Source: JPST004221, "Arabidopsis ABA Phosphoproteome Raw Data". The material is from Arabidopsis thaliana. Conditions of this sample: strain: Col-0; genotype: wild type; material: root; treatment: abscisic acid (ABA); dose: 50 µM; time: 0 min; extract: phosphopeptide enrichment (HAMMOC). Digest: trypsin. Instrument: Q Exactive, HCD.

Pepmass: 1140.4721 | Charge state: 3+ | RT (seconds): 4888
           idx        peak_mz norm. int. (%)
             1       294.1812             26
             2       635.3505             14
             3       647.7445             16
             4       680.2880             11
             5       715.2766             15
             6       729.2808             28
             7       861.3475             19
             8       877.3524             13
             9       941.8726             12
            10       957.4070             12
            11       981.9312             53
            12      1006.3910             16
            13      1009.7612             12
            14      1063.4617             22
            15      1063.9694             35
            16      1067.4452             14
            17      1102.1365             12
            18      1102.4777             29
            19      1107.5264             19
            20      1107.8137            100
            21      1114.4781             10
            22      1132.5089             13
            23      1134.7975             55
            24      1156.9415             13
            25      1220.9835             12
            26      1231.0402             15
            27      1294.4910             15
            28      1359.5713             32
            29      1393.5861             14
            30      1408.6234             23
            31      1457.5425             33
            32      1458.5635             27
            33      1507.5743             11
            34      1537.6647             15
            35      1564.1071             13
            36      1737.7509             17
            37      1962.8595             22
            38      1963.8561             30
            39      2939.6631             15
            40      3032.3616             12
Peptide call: YGGDAGDRS(+79.97)PTHYPQAEEGEDEDEVNNLFK (prob. 0.90)
Modified residues: phosphorylation on S9 | Formula: C141H204N39O59P | Share of listed intensity explained: 76% | Bonds covered: 10 of 29 | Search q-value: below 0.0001 | Precursor neutral mass: 3418.394 Da
Fragment matches: 294.1812: y2 +FK | 635.3505: y5 +NNL | 1107.5264: y9 | 1408.6234: y12 +GED | 1537.6647: y13 +E | 1737.7509: y15 +AE | 1962.8595: y17 +PQ | 981.9312: y17++ | 1063.4617: y18++ +Y | 1231.0402: y21++ +PTH | 1294.4910: b12 | 647.7445: b12++ | 1457.5425: b13 +Y | 729.2808: b13++ | 877.3524: b16++ +PQA | 941.8726: b17++ +E | 1006.3910: b18++ +E | 1156.9415: b21++ +GED | 861.3475: b9-H3PO4 | 1359.5713: b13-H3PO4 | 680.2880: b13-H3PO4++ | 957.4070: b18-H3PO4++ | 1107.8137: p-H3PO4+++ | 1134.7975: p-NH3+++ | 1063.9694: y18++ isotope | 1963.8561: y17 isotope